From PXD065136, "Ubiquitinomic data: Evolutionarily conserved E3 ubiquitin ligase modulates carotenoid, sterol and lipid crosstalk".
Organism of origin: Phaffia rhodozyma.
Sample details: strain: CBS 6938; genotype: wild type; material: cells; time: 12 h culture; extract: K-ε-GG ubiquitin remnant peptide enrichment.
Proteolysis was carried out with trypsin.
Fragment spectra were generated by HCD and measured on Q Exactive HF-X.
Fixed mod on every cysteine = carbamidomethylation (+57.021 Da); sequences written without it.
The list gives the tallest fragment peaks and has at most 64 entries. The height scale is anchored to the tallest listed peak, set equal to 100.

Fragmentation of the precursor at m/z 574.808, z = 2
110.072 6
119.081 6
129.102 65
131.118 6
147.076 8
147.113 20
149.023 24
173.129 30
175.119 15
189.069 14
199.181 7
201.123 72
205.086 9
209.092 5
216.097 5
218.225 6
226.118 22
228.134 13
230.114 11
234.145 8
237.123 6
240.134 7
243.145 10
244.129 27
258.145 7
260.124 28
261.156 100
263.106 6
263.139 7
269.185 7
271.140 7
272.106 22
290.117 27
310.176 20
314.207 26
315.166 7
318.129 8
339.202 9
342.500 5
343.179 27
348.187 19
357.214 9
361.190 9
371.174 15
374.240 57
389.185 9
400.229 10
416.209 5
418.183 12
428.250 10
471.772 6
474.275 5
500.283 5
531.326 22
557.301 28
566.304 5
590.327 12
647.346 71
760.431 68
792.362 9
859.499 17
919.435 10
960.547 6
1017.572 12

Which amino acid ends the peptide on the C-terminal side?
Residue: lysine (K).

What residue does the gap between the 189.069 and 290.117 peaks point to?
The interval measures 101.048 and matches threonine (T), residue mass 101.048.

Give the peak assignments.
m/z 147.113: y(1) +K
m/z 234.145: y(2) +S
m/z 348.187: y(4) +GG
m/z 590.327: y(5) +K[GG]
m/z 647.346: y(6) +G
m/z 760.431: y(7) +I
m/z 859.499: y(8) +V
m/z 960.547: y(9) +T
m/z 1017.572: y(10) +G
m/z 189.069: b(2) +MG
m/z 290.117: b(3) +T
m/z 389.185: b(4) +V
m/z 129.102: y(1)-H2O
m/z 471.772: y(9)-H2O++
m/z 500.283: y(10)-H2O++
m/z 272.106: b(3)-H2O
m/z 371.174: b(4)-H2O
m/z 361.190: a(4)
m/z 240.134: internal GTV-H2O
m/z 258.145: internal GTV
m/z 314.207: internal TVI

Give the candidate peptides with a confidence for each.
MGTVIGK[GG]GGSK
Reliability: almost certain